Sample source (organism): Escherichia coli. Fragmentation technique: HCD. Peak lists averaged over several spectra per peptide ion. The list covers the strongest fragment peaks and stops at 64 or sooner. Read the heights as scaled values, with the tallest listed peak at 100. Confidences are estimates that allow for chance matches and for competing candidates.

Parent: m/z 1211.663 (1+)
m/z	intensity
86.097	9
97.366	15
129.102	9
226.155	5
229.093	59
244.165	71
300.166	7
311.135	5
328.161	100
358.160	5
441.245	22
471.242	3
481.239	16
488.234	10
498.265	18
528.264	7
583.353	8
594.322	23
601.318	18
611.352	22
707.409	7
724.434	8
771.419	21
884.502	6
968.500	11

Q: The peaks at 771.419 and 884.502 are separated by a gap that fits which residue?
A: The gap comes to 113.083. The residue that fits is leucine or isoleucine (L/I), residue mass 113.084.

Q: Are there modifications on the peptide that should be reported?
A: No.

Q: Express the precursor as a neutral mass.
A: Take the m/z, subtract 1.00728, multiply what remains by 1, and you get 1210.656 Da.

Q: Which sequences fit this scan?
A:
1. NNVIGLLEDPK	confident, 99%

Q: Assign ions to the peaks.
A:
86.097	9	immonium L/I
97.366	15	unassigned
129.102	9	y1-H2O
226.155	5	y2-H2O
229.093	59	b2
244.165	71	y2
300.166	7	a3
311.135	5	unassigned
328.161	100	b3
358.160	5	int LED
441.245	22	b4
471.242	3	int LLED
481.239	16	b5-NH3
488.234	10	y4
498.265	18	b5
528.264	7	unassigned
583.353	8	a6
594.322	23	b6-NH3
601.318	18	y5
611.352	22	b6
707.409	7	b7-NH3
724.434	8	b7
771.419	21	y7
884.502	6	y8
968.500	11	b9

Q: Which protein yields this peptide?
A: Tryptophan--tRNA ligase (trpS, P00954), residues 204 to 214.